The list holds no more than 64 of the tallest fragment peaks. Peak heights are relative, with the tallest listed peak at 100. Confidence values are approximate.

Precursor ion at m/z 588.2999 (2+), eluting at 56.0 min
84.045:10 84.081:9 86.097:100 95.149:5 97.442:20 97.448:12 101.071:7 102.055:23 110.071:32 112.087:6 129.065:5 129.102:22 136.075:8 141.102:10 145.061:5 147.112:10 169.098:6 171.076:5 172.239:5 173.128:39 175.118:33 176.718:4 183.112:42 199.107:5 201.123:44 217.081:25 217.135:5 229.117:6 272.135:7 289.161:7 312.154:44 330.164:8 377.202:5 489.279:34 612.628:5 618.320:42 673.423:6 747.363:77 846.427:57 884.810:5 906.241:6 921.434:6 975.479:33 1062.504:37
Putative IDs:
* LSEVEESINR: 99%
Modified residues: none
Formula: C48H82N14O20
Monoisotopic mass: 1174.5830 Da
Precursor mass error: +1.9 ppm
Backbone bonds with an ion: 8 of 9
Neutral mass: 1174.585 Da
Identified fragments: y1 +R 175.118, y2 +N 289.161, y4 +SI 489.279, y5 +E 618.320, y6 +E 747.363, y7 +V 846.427, y8 +E 975.479, y9 +S 1062.504, b2 +LS 201.123, b3 +E 330.164, y2-17 272.135, b2-18 183.112, b3-18 312.154, a2 173.128, internal SE 217.081, internal EV 229.117, imm. E-18 84.045, imm. L/I 86.097, imm. E 102.055, imm. R-17 112.087

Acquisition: Species: Mus musculus. The sample: material: whole brain lysate immunoprecipitate; treatment: control IgG IP; extract: gel plug in-gel tryptic digest. Enzymatic digestion was performed using trypsin. Fragmentation by HCD; spectra measured on Q Exactive Plus.